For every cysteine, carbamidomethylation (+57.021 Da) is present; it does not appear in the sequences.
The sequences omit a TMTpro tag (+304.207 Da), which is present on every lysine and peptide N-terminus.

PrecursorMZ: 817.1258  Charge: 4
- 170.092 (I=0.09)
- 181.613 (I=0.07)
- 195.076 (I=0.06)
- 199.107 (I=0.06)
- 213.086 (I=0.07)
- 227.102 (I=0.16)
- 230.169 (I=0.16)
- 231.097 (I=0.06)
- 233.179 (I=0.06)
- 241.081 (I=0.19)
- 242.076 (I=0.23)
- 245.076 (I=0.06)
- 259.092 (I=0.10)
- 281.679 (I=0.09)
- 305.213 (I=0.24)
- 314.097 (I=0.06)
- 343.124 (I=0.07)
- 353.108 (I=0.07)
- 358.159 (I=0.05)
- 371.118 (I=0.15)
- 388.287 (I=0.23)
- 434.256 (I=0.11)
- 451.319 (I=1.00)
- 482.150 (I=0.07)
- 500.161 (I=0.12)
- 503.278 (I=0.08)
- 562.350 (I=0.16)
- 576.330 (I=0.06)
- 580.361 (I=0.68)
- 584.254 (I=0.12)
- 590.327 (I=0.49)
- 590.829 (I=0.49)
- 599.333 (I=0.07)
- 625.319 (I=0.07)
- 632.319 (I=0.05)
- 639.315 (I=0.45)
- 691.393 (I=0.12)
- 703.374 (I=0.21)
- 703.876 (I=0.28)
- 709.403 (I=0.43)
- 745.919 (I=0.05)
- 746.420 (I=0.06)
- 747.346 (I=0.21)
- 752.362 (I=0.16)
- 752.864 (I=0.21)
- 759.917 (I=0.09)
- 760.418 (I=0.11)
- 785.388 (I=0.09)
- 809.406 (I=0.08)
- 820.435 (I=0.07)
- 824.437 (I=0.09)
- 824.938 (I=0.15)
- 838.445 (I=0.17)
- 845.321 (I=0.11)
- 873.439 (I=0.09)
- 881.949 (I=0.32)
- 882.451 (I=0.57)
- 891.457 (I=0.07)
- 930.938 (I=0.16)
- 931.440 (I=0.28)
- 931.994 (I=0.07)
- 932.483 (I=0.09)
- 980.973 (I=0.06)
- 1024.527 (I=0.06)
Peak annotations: 451.32 [y1 +K] | 580.36 [y2 +E] | 709.40 [y3 +E] | 838.45 [y4 +E] | 434.26 [b1 +E] | 845.32 [b4 +S(ph)ED] | 639.32 [b5++ +K] | 752.36 [b7++ +PE] | 930.94 [b10++ +IED] | 562.35 [y2-H2O] | 281.68 [y2-H2O++] | 691.39 [y3-H2O] | 820.44 [y4-H2O] | 503.28 [b2-H3PO4] | 632.32 [b3-H3PO4] | 747.35 [b4-H3PO4] | 590.33 [b5-H3PO4++] | 703.37 [b7-H3PO4++] | 759.92 [b8-H3PO4++] | 824.44 [b9-H3PO4++] | 881.95 [b10-H3PO4++] | 199.11 [internal-PE-CO] | 227.10 [internal-PE] | 231.10 [internal-EE-CO] | 241.08 [internal-EE-H2O] | 245.08 [internal-ED] | 259.09 [internal-EE] | 358.16 [internal-IED] | 584.25 [internal-PEIED] | 305.21 [intact tag] | 590.83 [b5-H3PO4++ iso1] | 703.88 [b7-H3PO4++ iso1] | 752.86 [b7++ iso1] | 760.42 [b8-H3PO4++ iso1] | 824.94 [b9-H3PO4++ iso1] | 882.45 [b10-H3PO4++ iso1] | 931.44 [b10++ iso1]
Best match: ES(ph)EDKPEIEDVGS(ph)DEEEEK
P(correct): 99%
Elemental formula: C112[13C]21H214N24[15N]6O59P2 | Precursor error: +2.2 ppm | Backbone bonds with an ion: 9 of 18 | Species: Homo sapiens

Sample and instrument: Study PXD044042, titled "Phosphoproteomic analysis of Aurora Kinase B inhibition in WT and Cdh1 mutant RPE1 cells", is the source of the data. The origin of the sample is Homo sapiens. The proteins had been digested by trypsin. Instrument: Orbitrap Eclipse (fragmentation by HCD).